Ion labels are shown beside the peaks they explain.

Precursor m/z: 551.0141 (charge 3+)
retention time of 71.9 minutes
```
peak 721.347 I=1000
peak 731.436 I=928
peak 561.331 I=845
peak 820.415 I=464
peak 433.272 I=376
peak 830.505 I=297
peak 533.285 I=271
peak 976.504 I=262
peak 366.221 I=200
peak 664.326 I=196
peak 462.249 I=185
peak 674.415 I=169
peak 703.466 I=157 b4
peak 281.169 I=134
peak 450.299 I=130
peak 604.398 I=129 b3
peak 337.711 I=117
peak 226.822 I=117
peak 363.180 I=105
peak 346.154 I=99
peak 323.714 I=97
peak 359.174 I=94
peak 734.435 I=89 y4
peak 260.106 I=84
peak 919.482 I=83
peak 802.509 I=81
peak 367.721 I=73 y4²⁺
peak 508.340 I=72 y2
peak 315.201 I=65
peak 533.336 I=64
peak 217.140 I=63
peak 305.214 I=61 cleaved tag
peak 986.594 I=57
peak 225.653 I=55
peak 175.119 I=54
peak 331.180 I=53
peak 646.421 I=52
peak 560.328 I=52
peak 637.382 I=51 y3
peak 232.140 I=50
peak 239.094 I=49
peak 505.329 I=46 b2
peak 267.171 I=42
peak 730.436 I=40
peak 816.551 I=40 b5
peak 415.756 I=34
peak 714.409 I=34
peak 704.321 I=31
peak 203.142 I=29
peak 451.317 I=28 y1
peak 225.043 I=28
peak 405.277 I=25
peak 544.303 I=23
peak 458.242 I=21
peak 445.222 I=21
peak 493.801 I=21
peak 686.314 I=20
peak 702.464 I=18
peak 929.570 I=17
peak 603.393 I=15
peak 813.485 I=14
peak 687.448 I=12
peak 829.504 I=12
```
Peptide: [TMTpro]-SLVVLTPEGK[TMTpro]
Estimated confidence: 0.90
Elemental formula: C63[13C]14H133N13[15N]4O21; Calculated monoisotopic mass: 1650.0213 Da; Cleavages seen: 8 of 9; Order taken from the database: S1-L2
Likely interfering peptide: [TMTpro]-QQIGVVGMAVMGR [z=3] - y1 175.119, y2 232.140, y3 363.180, y4 462.249, y5 533.285, b2 561.331, y6 664.326, b3 674.415, y7 721.347, b4 731.436, y8 820.415, b5 830.505, y9 919.482, b6 929.570, y10 976.504, b7 986.594

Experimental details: The sample was obtained from Bdellovibrio bacteriovorus HD100. Conditions of this sample: strain: HD100 and K-12 MG1655; material: cell pellet; genotype: wild type; medium: Ca/HEPES buffer. The digesting enzyme was trypsin. The measurements were made on Orbitrap Fusion Lumos.